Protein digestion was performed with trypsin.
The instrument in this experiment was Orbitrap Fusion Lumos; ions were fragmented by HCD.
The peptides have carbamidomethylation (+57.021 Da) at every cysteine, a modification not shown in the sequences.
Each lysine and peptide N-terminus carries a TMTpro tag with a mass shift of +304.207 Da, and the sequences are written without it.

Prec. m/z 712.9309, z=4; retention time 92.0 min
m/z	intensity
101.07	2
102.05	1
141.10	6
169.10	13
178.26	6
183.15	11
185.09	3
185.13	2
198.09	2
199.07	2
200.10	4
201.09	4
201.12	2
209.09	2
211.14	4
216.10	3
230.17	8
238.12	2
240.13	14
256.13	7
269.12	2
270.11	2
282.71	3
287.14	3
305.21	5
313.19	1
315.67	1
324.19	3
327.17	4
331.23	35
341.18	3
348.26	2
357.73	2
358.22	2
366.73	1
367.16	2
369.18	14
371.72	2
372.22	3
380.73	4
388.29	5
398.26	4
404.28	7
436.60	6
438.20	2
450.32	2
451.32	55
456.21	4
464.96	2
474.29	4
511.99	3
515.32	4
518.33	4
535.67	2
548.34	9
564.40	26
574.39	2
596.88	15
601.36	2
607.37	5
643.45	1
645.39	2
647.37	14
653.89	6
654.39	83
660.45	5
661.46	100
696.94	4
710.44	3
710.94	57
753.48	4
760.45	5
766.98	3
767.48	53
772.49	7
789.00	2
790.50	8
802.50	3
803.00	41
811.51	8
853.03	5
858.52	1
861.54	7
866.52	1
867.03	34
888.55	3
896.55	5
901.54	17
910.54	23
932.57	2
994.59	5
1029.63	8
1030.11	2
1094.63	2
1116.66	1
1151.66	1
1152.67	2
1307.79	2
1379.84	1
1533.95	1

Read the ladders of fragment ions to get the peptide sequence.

The 4+ precursor at m/z 712.9309 corresponds to a neutral mass of 2847.694 Da.

Stepping through the y ions from the C-terminus, beginning from water plus a proton (19.018):
y1 451.32: +432.30 = K(+304.21)
y2 564.40: +113.08 = L/I
y3 661.46: +97.06 = P
y4 790.50: +129.04 = E
y5 861.54: +71.04 = A
y6 932.57: +71.03 = A
y7 1029.63: +97.06 = P
y8 1116.66: +87.03 = S
From the last y ion to the intact peptide (MH+): 1732.04 = a gap (residues unknown)

Series: b; read from: N-terminus; start: a proton (1.007):
b1 404.28: +403.27 = V with the terminal +304.21
b2 518.33: +114.05 = N
b3 647.37: +129.04 = E
b4 760.45: +113.08 = L/I
b6 1307.79: +547.34 = a gap (could be D + K(+304.21), in either order)
b8 1533.95: +226.16 = possibly L/I + L/I

The complement of y 1116.66 lies 199.10 from b 1533.95: a gap (could be A + Q, in either order)

These steps get as far as VNEL<547.34><226.16><199.10>SPAAEPLK, leaving the gaps open. Leu and Ile weigh the same, so both are written L.

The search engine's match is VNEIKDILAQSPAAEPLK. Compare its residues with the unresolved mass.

547.34 = K[TMTpro]D (calculated 547.329)
226.16 = IL (calculated 226.168)
199.10 = AQ (calculated 199.096)
Total: 2847.689 Da calculated, 2847.694 Da from the precursor.

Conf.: 99%
Marked peaks:
immonium Q	101.07
immonium E	102.05
internal PA-CO	141.10
internal PA	169.10
internal PL-CO	183.15
internal SP	185.09
internal LA	185.13
internal QS-H2O	198.09
internal AQ	200.10
internal AE	201.09
internal PL	211.14
internal QS	216.10
internal SPA-H2O	238.12
internal PAA	240.13
internal SPA	256.13
internal AQS-H2O	269.12
y2 2+	282.71
internal AQS	287.14
whole tag	305.21
internal LAQ	313.19
internal SPAA	327.17
y3 2+	331.23
internal PAAE	369.18
b1	404.28
y1	451.32
y7 2+	515.32
b2	518.33
internal KD	548.34
y2	564.40
b5 2+	596.88
y3-H2O	643.45
b6-H2O 2+	645.39
b3	647.37
b6 2+	654.39
y3	661.46
b7 2+	710.94
b4	760.45
b8 2+	767.48
y4-H2O	772.49
y4	790.50
b9 2+	803.00
b10-NH3 2+	858.52
y5	861.54
b10 2+	867.03
b11-H2O 2+	901.54
b11 2+	910.54
y6	932.57
b13 2+	994.59
y7	1029.63
b14 2+	1030.11
b15 2+	1094.63
y8	1116.66
b6	1307.79
b8	1533.95